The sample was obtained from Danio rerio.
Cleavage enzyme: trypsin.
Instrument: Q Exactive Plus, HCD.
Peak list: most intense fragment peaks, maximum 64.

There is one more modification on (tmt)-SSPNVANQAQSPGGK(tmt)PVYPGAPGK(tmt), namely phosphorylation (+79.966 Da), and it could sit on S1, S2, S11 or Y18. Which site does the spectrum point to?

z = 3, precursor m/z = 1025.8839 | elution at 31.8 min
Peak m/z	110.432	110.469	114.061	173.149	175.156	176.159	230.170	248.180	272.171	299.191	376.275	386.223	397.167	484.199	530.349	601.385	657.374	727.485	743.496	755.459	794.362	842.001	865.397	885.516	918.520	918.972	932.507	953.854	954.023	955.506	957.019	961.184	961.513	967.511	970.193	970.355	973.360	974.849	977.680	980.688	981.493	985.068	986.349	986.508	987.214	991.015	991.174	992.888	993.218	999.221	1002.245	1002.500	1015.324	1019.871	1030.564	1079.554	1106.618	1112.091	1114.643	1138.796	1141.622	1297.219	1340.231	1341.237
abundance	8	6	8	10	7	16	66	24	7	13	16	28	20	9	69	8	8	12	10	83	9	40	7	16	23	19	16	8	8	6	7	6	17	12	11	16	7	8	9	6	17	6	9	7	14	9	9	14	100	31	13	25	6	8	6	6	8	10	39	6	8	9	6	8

The site is S1: (tmt)-S(ph)SPNVANQAQSPGGK(tmt)PVYPGAPGK(tmt). The ions b1 at 397.167 and y23²⁺ at 1340.231 fit S1 and not S2. Agreement with b1 at 397.167, b5 at 794.362 and y14²⁺ at 885.516 is found for S1 but not for S11. The fragment evidence, y13²⁺ at 842.001, y7 at 918.520 and y9 at 1114.643, agrees with S1 but not with Y18.

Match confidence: 95%
Annotation: 230.170 whole tag | 376.275 y1 | 386.223 b2-H3PO4 | 397.167 b1 | 484.199 b2 | 530.349 y3 | 601.385 y4 | 755.459 y6 | 794.362 b5 | 842.001 y13²⁺ | 865.397 b6 | 885.516 y14²⁺ | 918.520 y7 | 932.507 b15-H3PO4²⁺ | 981.493 b15²⁺ | 985.068 y16²⁺ | 993.218 p-H3PO4³⁺ | 1019.871 p-H2O³⁺ | 1030.564 b17-H3PO4²⁺ | 1079.554 b17²⁺ | 1112.091 b18-H3PO4²⁺ | 1114.643 y9 | 1340.231 y23²⁺